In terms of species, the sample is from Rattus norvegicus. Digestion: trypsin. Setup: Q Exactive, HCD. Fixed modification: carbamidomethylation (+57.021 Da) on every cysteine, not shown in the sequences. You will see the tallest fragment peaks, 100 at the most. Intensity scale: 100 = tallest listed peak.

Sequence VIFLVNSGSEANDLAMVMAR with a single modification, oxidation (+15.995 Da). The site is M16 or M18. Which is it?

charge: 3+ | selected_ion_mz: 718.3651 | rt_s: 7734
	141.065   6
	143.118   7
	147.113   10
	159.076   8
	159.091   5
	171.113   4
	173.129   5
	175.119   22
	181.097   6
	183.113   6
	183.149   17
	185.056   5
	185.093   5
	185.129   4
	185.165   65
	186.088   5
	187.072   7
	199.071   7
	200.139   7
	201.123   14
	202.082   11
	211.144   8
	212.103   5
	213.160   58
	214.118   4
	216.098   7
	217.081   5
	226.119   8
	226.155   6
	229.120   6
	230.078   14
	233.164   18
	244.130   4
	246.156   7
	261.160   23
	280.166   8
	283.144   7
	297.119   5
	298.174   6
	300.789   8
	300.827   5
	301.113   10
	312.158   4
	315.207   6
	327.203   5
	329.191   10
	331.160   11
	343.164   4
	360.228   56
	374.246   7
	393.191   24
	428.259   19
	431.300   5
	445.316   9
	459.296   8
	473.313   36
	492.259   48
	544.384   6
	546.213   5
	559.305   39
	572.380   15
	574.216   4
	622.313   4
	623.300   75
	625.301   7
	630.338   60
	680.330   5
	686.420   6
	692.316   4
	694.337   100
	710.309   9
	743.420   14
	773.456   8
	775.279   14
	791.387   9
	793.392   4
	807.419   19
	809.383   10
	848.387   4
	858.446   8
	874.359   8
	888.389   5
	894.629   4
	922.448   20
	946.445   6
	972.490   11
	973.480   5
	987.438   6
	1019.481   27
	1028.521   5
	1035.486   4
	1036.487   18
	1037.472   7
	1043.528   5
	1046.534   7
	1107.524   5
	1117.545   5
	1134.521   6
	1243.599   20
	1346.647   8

What is seen for y3 at 393.191 and y4 at 492.259 fits M18 and does not fit M16. Answer: M18 (VIFLVNSGSEANDLAMVM[Oxidation]AR).

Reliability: almost certain, 99%
Fragment matches: 694.337 (y6) | 623.300 (y5) | 185.165 (a2) | 630.338 (y6-64) | 213.160 (b2) | 360.228 (b3) | 492.259 (y4) | 559.305 (y5-64) | 473.313 (b4) | 393.191 (y3) | 261.160 (int(IF)) | 175.119 (y1) | 922.448 (y8) | 807.419 (y7) | 428.259 (y4-64) | 1036.487 (y9) | 233.164 (int(IF-28)) | 572.380 (b5) | 201.123 (int(DL-28)) | 230.078 (int(ND)) | 743.420 (y7-64) | 202.082 (int(NS)) | 972.490 (y9-64) | 301.113 (int(AND)) | 329.191 (y3-64) | 445.316 (a4) | 858.446 (y8-64) | 773.456 (b7) | 1346.647 (b13) | 246.156 (y2) | 199.071 (int(SE-18)) | 374.246 (int(IFL)) | 229.120 (int(DL)) | 686.420 (b6) | 544.384 (a5) | 217.081 (int(SE)) | 1107.524 (y10) | 327.203 (int(LVN)) | 186.088 (int(AN)) | 1043.528 (y10-64) | 214.118 (int(VN)) | 185.129 (int(LA)) | 343.164 (int(NDL))